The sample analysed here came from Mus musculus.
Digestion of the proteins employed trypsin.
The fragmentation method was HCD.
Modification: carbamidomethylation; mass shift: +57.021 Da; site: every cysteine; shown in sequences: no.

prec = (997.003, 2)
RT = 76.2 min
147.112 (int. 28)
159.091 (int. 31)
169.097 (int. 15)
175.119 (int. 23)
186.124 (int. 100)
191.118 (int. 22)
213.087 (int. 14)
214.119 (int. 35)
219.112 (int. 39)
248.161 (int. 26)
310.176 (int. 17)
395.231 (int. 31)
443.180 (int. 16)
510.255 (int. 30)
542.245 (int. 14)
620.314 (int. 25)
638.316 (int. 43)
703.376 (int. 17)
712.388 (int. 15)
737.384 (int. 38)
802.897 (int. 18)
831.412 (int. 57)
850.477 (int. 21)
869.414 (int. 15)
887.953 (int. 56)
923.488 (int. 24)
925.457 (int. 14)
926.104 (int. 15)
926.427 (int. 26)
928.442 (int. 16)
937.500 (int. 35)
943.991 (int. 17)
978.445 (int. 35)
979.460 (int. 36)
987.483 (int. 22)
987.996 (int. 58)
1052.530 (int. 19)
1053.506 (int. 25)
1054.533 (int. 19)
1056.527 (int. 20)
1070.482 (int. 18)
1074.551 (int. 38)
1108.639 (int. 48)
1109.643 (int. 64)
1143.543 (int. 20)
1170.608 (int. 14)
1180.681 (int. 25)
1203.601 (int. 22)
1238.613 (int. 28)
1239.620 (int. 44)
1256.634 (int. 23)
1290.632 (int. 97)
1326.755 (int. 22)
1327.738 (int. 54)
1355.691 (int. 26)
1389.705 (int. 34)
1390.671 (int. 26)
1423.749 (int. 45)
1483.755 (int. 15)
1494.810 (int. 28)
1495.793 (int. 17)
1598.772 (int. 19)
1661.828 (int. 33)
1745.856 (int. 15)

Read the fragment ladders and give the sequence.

From precursor m/z 997.003 and charge 2+, the neutral mass comes to 1991.991 Da.

y series (read from the C-terminus; start 19.018, water plus a proton):
y1 147.112: +128.094 = K
y2 248.161: +101.049 = T
y3 395.231: +147.070 = F
y4 510.255: +115.024 = D
y5 638.316: +128.061 = Q
y6 737.384: +99.068 = V
y7 850.477: +113.093 = L/I
y8 937.500: +87.023 = S
y9 1074.551: +137.051 = H
y10 1203.601: +129.050 = E
y11 1290.632: +87.031 = S
y12 1389.705: +99.073 = V
y? 1661.828: +272.123 = a gap of unknown composition
Mass difference, last y ion to MH+: 331.17 = a gap of unknown composition

From a start of one proton (1.007), the b ions read from the N-terminal end:
b2 219.112: +218.105 = possibly A + F (order not shown)
b? 703.376: +484.264 = a gap of unknown composition
b? 1056.527: +353.151 = a gap of unknown composition
b? 1143.543: +87.016 = S
b? 1256.634: +113.091 = L/I
b? 1355.691: +99.057 = V
b? 1483.755: +128.064 = Q
b? 1598.772: +115.017 = D
b? 1745.856: +147.084 = F
Final b -> MH+ less water: 229.13 = possibly K + T (order not shown)

From b 219.112, y 1661.828 and the neutral mass: 113.07 = L/I

Result: [218.105]L[272.123]VSEHSLVQDFTK, incomplete where a mass is shown. Any L could be I.

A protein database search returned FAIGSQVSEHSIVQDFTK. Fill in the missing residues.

Gap 218.105 -> FA (218.106)
Gap 272.123 -> GSQ (272.112)
Calculated mass 1991.995 Da; observed 1991.991 Da.

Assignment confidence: 0.99
Explained peaks: 147.11 -> y(1), 191.12 -> a(2), 219.11 -> b(2), 248.16 -> y(2), 395.23 -> y(3), 510.26 -> y(4), 620.31 -> y(5)-H2O, 638.32 -> y(5), 703.38 -> b(7), 737.38 -> y(6), 802.90 -> y(14)++, 831.41 -> y(15)++, 850.48 -> y(7), 887.95 -> y(16)++, 923.49 -> y(17)++, 937.50 -> y(8), 988.00 -> precursor-H2O++, 1056.53 -> b(10), 1074.55 -> y(9), 1143.54 -> b(11), 1203.60 -> y(10), 1238.61 -> b(12)-H2O, 1239.62 -> b(12)-NH3, 1256.63 -> b(12), 1290.63 -> y(11), 1355.69 -> b(13), 1389.71 -> y(12), 1483.76 -> b(14), 1598.77 -> b(15), 1661.83 -> y(15), 1745.86 -> b(16)